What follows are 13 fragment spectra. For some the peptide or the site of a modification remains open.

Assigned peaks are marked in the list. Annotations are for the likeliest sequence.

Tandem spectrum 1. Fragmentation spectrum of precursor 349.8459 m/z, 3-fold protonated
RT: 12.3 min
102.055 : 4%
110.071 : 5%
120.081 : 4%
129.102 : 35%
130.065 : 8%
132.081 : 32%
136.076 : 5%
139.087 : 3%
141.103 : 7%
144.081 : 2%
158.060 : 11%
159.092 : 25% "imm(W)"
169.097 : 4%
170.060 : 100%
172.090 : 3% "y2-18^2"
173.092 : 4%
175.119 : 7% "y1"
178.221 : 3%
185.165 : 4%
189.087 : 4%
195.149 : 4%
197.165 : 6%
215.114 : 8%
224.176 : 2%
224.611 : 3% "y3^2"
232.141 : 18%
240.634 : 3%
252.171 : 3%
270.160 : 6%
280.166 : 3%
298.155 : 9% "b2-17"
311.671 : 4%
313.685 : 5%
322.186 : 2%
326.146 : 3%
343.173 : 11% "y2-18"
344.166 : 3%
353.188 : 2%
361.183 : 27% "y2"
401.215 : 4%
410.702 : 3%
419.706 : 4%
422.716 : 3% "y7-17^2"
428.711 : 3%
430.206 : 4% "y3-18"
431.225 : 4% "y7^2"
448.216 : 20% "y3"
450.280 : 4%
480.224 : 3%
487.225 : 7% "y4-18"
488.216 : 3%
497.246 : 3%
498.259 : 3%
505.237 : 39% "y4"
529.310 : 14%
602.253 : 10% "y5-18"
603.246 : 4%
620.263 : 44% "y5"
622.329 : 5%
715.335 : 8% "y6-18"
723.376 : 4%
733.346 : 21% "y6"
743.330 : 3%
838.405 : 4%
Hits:
1. WKIDGSE[Carbamidomethyl]R (prob. 0.45)

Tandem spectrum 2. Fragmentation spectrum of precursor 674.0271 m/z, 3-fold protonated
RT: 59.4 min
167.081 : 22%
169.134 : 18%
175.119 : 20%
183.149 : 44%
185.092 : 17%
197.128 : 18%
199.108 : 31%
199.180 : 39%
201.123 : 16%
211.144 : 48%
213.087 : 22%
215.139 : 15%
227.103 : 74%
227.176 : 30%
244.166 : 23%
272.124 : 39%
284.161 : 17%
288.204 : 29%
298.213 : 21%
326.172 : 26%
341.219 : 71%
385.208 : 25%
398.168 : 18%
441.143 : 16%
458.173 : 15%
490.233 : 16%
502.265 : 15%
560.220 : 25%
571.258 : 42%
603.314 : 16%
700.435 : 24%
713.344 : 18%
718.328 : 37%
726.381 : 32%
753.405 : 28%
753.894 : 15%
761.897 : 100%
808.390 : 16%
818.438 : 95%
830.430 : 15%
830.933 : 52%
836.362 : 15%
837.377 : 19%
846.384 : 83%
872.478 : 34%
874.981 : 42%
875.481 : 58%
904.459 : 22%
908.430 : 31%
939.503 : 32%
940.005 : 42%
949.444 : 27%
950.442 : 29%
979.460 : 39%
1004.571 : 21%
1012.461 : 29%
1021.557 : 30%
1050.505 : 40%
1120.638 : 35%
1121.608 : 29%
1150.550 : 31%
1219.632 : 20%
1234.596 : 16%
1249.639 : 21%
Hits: no confident match

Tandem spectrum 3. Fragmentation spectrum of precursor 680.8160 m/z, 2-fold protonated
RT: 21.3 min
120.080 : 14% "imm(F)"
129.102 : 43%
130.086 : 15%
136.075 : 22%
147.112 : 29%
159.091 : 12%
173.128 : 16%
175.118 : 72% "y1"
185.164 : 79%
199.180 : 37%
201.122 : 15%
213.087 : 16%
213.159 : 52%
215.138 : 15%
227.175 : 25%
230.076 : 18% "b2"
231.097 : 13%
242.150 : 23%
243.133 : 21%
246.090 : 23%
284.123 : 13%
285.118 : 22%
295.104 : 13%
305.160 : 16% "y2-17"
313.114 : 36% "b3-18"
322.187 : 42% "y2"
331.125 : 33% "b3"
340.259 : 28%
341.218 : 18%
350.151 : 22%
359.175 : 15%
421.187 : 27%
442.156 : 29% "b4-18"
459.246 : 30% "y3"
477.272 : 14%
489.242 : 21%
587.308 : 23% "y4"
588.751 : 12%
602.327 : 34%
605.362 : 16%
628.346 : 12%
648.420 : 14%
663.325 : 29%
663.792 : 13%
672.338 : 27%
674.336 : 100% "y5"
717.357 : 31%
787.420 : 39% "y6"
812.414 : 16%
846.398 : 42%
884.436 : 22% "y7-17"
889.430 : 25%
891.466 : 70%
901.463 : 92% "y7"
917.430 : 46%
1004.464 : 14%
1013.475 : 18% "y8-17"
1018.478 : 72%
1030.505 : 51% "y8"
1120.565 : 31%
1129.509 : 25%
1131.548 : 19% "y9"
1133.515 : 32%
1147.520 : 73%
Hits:
1. [Formyl]-SNTENLSQHFR (prob. 0.85)
Formula: C56H85N19O21
Intensity explained: 34%
Cleavages seen: 9 of 10
Residues the ladder does not order: S1-N2

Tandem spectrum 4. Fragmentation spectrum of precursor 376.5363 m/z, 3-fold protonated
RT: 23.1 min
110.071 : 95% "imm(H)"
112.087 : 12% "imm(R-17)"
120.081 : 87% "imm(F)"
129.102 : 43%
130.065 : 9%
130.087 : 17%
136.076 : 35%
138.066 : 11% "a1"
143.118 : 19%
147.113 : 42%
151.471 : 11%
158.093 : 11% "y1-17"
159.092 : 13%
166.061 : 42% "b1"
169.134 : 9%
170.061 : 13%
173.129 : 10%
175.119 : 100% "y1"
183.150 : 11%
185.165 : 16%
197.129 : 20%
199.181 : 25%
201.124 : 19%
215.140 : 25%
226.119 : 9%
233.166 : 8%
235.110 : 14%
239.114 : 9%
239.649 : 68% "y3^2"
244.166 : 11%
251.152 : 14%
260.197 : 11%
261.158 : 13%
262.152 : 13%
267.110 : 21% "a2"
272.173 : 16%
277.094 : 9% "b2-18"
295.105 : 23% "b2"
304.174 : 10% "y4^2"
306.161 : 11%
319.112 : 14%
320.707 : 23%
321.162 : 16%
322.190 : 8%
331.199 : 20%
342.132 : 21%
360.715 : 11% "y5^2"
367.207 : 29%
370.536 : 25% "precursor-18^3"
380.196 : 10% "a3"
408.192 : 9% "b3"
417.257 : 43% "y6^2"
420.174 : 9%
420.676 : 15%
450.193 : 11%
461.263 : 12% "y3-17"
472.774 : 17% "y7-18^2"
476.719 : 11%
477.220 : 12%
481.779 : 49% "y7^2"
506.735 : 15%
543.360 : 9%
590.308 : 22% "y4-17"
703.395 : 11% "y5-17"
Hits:
1. [Formyl]-HELIEFRR (prob. 0.90)
Formula: C50H78N16O14
Intensity explained: 51%
Cleavages seen: 6 of 7
Residues the ladder does not order: F6-R7

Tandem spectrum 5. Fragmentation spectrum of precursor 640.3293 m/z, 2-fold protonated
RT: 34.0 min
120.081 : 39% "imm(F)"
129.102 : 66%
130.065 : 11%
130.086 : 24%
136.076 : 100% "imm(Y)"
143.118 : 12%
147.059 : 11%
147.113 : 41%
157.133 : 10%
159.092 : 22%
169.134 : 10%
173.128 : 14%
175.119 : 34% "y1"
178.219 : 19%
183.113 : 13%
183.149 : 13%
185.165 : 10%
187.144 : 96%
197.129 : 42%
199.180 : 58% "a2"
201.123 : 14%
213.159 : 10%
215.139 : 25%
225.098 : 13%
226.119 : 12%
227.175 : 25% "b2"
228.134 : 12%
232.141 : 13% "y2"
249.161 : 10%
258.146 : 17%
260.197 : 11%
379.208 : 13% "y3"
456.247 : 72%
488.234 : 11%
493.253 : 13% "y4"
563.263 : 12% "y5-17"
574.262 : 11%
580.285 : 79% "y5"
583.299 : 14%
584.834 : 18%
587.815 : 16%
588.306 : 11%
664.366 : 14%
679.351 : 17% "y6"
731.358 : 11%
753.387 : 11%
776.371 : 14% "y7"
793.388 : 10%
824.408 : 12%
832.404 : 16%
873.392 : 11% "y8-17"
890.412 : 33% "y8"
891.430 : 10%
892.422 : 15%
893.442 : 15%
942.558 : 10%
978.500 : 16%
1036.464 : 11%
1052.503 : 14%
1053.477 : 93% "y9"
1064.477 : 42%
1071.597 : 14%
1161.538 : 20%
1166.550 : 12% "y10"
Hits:
1. LLYNN[Ammonia-loss]VSNFGR (prob. 0.40)
2. LLYN[Ammonia-loss]NVSNFGR (prob. 0.30)

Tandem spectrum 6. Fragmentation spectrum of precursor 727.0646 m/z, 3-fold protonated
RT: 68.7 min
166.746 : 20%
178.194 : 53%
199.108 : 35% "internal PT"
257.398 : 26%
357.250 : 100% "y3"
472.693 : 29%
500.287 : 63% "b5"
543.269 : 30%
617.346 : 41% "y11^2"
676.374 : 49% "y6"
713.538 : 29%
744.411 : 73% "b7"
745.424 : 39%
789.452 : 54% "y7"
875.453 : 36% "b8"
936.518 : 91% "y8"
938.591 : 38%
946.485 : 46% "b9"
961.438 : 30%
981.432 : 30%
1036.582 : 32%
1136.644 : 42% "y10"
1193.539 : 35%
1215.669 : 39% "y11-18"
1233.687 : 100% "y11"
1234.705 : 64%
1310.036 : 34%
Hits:
1. PAAFLPFMAPTVFLSMTPLK (prob. 0.90)
Formula: C106H163N21O24S2
Intensity explained: 61%
Cleavages seen: 9 of 19
Residues the ladder does not order: P1-L5, P6-F7, T11-V12, S15-T17, P18-K20

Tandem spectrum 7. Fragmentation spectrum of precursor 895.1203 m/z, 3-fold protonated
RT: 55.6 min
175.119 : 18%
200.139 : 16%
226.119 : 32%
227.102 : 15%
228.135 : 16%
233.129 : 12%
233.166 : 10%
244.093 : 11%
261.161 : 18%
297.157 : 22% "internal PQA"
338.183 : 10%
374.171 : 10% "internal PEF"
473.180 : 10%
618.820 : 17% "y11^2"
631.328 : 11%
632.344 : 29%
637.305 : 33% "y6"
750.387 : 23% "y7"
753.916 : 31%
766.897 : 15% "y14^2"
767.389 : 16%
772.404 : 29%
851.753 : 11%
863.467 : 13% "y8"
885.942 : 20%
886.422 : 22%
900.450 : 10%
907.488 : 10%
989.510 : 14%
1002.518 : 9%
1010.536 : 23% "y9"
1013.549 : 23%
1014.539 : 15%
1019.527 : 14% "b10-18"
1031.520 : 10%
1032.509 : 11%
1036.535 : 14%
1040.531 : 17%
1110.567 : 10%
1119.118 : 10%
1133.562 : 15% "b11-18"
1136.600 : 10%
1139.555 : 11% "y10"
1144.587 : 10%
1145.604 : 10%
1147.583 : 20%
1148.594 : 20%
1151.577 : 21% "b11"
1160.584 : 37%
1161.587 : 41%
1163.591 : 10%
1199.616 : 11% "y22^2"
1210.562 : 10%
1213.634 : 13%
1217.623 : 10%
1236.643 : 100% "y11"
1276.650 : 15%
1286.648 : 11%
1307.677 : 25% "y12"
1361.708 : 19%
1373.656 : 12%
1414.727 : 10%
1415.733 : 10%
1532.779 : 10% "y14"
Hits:
1. TPSYSISSTLNPQAPEFILGC[Propionamide]TASK (prob. 0.35)

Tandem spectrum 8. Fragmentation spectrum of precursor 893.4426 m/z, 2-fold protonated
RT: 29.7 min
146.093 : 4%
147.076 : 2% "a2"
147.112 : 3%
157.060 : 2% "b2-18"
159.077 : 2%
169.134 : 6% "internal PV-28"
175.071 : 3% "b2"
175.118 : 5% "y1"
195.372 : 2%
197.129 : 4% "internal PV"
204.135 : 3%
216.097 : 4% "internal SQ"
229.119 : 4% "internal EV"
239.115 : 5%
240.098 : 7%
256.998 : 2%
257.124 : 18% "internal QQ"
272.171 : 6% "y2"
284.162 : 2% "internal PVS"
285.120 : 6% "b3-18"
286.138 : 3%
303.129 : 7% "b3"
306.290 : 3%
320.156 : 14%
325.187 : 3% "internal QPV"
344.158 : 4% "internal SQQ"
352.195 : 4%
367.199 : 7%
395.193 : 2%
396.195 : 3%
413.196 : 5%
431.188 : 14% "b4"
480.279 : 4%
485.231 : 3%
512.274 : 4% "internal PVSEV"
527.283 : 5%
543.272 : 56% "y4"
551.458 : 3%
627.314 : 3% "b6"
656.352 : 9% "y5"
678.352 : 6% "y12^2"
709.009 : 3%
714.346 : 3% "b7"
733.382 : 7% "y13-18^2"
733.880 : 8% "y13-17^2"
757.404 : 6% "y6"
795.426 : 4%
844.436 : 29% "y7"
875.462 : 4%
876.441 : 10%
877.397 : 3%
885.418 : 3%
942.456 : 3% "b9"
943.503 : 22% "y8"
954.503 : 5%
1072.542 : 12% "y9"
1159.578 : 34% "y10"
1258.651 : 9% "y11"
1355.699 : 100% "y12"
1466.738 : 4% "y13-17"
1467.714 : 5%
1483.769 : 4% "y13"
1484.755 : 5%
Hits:
1. SSQQPVSEVSTIPC[Propionamide]PR (prob. 0.75)

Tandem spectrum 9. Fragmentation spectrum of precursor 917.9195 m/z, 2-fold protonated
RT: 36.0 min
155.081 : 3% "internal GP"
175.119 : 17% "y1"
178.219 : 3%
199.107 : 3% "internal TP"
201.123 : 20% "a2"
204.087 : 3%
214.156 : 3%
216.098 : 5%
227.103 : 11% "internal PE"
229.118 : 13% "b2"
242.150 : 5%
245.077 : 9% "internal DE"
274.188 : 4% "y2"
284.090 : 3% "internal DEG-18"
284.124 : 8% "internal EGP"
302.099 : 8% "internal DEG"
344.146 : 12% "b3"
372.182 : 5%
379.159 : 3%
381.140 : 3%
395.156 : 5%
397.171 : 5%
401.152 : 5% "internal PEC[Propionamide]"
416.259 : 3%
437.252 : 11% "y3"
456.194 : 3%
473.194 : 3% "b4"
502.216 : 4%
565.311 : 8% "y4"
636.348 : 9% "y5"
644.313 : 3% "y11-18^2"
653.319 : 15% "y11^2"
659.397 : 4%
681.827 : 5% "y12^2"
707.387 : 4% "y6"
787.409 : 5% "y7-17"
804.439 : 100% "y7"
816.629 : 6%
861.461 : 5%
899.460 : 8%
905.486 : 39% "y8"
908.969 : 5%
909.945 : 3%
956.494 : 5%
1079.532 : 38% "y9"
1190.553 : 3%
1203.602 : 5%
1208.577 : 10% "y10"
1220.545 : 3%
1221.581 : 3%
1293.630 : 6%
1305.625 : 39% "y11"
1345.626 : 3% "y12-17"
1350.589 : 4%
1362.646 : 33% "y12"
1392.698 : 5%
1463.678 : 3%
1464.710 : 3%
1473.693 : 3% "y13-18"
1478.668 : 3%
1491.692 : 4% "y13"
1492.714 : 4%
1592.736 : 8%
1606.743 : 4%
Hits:
1. DLDEGPEC[Propionamide]TPAAQYVR (prob. 0.90)
Formula: C77H119N21O29S
Intensity explained: 77%
Cleavages seen: 14 of 15
Residues the ladder does not order: D1-L2

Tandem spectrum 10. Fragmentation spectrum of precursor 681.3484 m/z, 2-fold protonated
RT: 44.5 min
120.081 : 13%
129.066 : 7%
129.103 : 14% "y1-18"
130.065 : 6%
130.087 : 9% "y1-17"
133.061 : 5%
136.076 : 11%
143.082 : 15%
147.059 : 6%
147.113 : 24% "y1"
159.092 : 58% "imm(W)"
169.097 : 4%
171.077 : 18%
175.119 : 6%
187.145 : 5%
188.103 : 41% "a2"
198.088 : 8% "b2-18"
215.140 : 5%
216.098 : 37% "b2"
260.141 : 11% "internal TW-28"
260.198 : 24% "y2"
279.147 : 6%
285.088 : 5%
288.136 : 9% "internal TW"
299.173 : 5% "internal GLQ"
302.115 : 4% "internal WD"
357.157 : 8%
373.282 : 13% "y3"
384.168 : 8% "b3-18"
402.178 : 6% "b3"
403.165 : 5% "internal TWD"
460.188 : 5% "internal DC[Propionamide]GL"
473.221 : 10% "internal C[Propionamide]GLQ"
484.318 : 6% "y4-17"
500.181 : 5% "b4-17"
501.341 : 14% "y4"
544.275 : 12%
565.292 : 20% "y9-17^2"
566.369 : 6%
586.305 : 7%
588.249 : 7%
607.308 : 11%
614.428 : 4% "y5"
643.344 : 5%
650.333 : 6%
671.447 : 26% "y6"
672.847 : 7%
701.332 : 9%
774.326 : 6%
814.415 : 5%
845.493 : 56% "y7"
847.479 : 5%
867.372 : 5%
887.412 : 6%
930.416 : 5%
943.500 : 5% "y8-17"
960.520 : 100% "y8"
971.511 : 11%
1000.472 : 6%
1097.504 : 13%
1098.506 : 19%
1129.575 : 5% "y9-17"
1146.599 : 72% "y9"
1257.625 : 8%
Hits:
1. NTWDC[Propionamide]GLQILK (prob. 0.75)

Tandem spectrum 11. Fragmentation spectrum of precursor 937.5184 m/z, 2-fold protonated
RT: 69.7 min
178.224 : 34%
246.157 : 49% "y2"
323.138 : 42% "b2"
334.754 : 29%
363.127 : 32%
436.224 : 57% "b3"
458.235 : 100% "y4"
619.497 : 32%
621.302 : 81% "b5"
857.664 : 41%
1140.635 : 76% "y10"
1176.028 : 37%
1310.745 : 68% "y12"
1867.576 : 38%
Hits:
1. [Formyl]-FFLQGIQLNTILPDAR (prob. 0.40)

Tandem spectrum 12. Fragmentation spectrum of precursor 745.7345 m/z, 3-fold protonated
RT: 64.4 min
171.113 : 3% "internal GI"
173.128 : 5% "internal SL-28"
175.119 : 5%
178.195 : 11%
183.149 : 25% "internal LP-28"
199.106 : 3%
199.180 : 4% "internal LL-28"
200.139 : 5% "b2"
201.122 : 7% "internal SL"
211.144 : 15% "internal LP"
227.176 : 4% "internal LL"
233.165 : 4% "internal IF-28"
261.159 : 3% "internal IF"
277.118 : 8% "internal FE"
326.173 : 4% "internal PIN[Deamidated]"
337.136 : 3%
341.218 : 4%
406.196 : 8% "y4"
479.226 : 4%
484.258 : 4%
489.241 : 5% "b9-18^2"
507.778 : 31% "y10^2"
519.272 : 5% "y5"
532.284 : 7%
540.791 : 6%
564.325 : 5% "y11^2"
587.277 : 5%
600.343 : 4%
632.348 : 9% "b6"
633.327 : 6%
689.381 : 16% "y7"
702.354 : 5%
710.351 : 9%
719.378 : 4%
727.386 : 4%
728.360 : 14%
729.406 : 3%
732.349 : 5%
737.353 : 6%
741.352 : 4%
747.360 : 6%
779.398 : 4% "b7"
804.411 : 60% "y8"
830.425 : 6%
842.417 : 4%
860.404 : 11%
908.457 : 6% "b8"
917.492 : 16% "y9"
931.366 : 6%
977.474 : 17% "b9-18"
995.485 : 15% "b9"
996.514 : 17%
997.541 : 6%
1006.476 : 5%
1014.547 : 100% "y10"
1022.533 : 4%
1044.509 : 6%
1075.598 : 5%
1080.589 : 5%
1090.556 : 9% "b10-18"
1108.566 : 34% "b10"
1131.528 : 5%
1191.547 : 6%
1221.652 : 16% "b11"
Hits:
1. AKFDGIFESLLPIN[Deamidated]GLLSGDK (prob. 0.99)
Formula: C103H163N23O32
Intensity explained: 68%
Cleavages seen: 12 of 20
Residues the ladder does not order: A1-K2, F3-I6, G15-L16, S18-K21

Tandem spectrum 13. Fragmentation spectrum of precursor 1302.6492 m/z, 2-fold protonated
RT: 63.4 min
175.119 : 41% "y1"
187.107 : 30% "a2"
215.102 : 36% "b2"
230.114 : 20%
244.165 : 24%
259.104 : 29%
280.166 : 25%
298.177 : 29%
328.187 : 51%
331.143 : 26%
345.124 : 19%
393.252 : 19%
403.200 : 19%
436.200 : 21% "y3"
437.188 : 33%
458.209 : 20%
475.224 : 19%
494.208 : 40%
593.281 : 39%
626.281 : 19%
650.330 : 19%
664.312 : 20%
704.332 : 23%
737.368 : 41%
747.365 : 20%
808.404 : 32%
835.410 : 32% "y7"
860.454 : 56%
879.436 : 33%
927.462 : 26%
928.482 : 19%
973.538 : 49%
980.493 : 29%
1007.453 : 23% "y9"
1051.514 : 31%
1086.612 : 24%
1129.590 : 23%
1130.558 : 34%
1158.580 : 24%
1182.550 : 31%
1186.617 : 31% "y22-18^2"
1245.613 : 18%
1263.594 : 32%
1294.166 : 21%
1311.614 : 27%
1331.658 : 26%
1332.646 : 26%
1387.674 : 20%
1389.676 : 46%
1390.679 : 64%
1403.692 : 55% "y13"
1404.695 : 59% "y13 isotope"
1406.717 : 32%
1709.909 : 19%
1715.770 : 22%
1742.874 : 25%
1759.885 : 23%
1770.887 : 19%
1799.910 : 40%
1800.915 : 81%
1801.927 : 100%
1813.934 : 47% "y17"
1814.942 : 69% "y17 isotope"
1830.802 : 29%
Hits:
1. DVVM[Oxidation]TQTPLSLPVSLGDQASISC[Propionamide]R (prob. 0.40)

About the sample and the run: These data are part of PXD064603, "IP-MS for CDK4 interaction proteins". The material is from Homo sapiens. Experimental condition: strain: HEK-293T; material: cells; genotype: Flag-CDK4 overexpression; treatment: anti-Flag immunoprecipitation; time: 48 h after transfection; extract: Flag M2-agarose pull-down, SDS-PAGE. Enzyme: trypsin. Fragmentation by HCD; spectra measured on Orbitrap Fusion Lumos.